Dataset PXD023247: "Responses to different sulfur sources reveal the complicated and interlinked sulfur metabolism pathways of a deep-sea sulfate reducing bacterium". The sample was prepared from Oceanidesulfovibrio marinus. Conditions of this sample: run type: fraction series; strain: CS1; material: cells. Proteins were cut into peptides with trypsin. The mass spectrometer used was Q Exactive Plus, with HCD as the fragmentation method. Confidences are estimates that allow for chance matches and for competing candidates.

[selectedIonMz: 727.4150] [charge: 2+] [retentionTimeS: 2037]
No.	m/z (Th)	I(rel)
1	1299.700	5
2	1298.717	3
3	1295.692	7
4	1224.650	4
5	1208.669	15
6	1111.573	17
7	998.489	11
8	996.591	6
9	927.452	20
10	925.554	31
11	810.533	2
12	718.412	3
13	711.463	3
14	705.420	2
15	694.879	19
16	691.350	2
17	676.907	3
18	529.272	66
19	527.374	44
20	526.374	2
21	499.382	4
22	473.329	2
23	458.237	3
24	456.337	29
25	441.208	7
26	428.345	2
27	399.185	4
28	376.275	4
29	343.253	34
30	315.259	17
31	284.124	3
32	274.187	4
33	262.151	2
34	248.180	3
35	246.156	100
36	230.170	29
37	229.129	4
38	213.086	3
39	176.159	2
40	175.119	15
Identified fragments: 175.119 -> y1 +R, 246.156 -> y2 +A, 458.237 -> y4 +PD, 529.272 -> y5 +A, 927.452 -> y9, 998.489 -> y10 +A, 1111.573 -> y11 +L, 343.253 -> b1 +(tmt)-I, 456.337 -> b2 +L, 527.374 -> b3 +A, 711.463 -> b5 +PS, 810.533 -> b6 +V, 925.554 -> b7 +D, 996.591 -> b8 +A, 1208.669 -> b10 +PD, 229.129 -> y2-NH3, 441.208 -> y4-NH3, 315.259 -> a1, 428.345 -> a2, 499.382 -> a3, 718.412 -> prec-H2O^2+, 213.086 -> int(PD), 284.124 -> int(DAP), 399.185 -> int(PSVD), 230.170 -> whole tag
Peptide: (tmt)-ILAPSVDAPDAR 99%
Elemental formula: C61[13C]4H109N16[15N]O20; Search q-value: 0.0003; Observed mass: 1452.815 Da; Order not fixed by the main ion series: P4-S5, P9-D10